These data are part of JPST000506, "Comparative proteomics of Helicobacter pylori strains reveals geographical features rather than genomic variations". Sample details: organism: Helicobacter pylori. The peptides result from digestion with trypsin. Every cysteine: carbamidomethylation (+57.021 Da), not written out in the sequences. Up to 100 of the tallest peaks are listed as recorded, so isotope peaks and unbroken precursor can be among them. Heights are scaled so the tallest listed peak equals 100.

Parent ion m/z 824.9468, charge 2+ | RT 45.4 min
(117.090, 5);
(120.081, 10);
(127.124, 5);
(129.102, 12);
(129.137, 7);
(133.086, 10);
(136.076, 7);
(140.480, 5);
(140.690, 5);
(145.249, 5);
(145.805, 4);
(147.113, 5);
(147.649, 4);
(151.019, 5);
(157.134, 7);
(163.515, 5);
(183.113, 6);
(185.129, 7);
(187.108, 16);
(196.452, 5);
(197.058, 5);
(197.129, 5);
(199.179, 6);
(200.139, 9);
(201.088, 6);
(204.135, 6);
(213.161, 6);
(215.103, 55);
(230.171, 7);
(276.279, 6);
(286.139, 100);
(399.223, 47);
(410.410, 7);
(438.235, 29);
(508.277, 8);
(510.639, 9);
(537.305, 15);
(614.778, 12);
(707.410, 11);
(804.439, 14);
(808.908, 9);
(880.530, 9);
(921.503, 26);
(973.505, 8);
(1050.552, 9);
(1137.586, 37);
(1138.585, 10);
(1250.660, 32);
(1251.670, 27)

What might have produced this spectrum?
- DVAILSEVDGIVSFGK (99%)

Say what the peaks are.
y1 +K 147.11 | y2 +G 204.14 | y4 +SF 438.24 | y5 +V 537.31 | y7 +GI 707.41 | y9 +VD 921.50 | y10 +E 1050.55 | y11 +S 1137.59 | y12 +L 1250.66 | b2 +DV 215.10 | b3 +A 286.14 | b4 +I 399.22 | y1-H2O 129.10 | y8-H2O 804.44 | a2 187.11 | internal-AI-CO 157.13 | internal-AI 185.13 | internal-IV 213.16 | imm F 120.08 | y11+i 1138.59 | y12+i 1251.67

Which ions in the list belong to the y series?
y1, y2, y4, y5, y7, y9, y10, y11 and y12.

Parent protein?
Bifunctional DNA-directed RNA polymerase subunit beta-beta' (rpoBC, O25806, Helicobacter pylori), residues 2663 to 2678.

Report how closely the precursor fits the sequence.
Calculated m/z 824.9433 implies an error of +4.3 ppm.

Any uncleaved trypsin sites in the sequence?
No, none.